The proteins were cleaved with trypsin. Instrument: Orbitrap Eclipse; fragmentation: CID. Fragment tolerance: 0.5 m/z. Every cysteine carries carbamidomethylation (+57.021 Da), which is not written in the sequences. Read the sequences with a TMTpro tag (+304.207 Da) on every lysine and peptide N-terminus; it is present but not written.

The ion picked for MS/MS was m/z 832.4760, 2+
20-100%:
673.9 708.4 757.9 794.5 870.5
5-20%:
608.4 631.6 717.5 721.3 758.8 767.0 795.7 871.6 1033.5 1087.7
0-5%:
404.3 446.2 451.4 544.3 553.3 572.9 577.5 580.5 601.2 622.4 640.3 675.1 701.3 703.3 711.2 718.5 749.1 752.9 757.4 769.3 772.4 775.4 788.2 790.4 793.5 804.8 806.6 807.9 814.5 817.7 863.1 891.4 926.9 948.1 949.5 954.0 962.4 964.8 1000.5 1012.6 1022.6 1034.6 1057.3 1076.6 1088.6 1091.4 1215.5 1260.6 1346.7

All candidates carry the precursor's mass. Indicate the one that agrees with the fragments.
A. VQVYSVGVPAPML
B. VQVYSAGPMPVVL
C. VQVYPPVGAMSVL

Answer: C

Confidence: 99%
Peak labels:
870.5 → y9
1033.5 → y10
1260.6 → y12
404.3 → b1
794.5 → b4
1087.7 → b7
871.6 → y9 isotope
1034.6 → y10 isotope
1088.6 → b7 isotope